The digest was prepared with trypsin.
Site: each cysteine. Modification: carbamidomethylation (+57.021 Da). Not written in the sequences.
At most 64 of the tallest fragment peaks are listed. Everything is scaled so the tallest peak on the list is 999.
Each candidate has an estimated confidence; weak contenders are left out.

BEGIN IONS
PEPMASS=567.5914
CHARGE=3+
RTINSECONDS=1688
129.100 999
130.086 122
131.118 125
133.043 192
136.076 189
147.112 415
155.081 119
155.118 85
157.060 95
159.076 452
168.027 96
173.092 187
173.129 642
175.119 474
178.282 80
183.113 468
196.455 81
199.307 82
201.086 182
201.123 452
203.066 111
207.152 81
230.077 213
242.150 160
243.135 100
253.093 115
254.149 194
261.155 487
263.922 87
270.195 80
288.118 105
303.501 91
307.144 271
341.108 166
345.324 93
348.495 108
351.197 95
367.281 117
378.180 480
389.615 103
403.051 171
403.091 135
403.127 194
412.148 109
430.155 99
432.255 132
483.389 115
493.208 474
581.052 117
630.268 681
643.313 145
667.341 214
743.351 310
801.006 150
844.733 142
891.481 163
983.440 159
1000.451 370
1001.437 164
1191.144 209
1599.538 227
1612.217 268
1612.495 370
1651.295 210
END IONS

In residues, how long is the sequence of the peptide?
It contains 15 residues.

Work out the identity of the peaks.
- 130.086: y1-NH3
- 133.043: Imm-C(cam)
- 147.112: y1
- 173.129: a2
- 183.113: b2-H2O
- 201.123: b2
- 254.149: b3-H2O
- 288.118: SAE internal
- 307.144: y2
- 378.180: y3
- 430.155: AEND internal
- 493.208: y4
- 630.268: b6
- 743.351: y6
- 1000.451: y8

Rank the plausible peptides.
{"ISAENDAEQLHN[+0.9840]ACK": "99%"}

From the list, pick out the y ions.
y1, y2, y3, y4, y6 and y8.